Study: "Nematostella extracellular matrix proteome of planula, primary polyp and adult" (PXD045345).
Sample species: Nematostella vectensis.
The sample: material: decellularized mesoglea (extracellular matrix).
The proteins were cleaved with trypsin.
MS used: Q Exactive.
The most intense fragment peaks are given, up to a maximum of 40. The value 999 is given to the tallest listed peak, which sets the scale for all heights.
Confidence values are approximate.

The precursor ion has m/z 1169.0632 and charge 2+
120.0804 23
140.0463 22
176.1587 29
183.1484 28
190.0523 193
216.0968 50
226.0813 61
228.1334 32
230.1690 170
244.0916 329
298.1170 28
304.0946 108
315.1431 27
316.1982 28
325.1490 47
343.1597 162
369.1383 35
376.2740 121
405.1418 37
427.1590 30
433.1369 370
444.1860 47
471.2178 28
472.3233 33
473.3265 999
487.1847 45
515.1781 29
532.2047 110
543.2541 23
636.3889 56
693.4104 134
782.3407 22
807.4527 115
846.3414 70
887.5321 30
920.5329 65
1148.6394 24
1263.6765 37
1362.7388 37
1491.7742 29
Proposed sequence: (+42.01)-M(+15.99)NEVQWEVDDLLNGYPK(+229.16)
Certainty: near certain, 99%
Modifications: acetylation on the N-terminus, oxidation on M1 and a TMT 6/10/11-plex tag on K17
Theoretical neutral mass: 2336.1198 Da
Matched intensity: 92%
Bond coverage: 14 of 16
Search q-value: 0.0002
Protein match: Pteridine reductase (NEMVEDRAFT_v1g203195, A7RWI1)
Taxon: Nematostella vectensis
Peak identities: 473.3265 y2, 433.1369 b3, 244.0916 NE internal, 190.0523 b1, 230.1690 intact tag, 343.1597 NEV internal, 693.4104 y4, 376.2740 y1, 807.4527 y5, 532.2047 b4, 304.0946 b2, 846.3414 b6, 920.5329 y6, 226.0813 NE-H2O internal, 636.3889 y3, 216.0968 NE-CO internal, 325.1490 NEV-H2O internal, 444.1860 QWE internal, 405.1418 a3, 1263.6765 y9, 1362.7388 y10, 369.1383 b3-CH4SO, 228.1334 VQ internal, 515.1781 b4-NH3, 1491.7742 y11, 471.2178 NEVQ internal, 315.1431 QW internal, 1148.6394 y8, 543.2541 EVQW internal, 782.3407 b6-CH4SO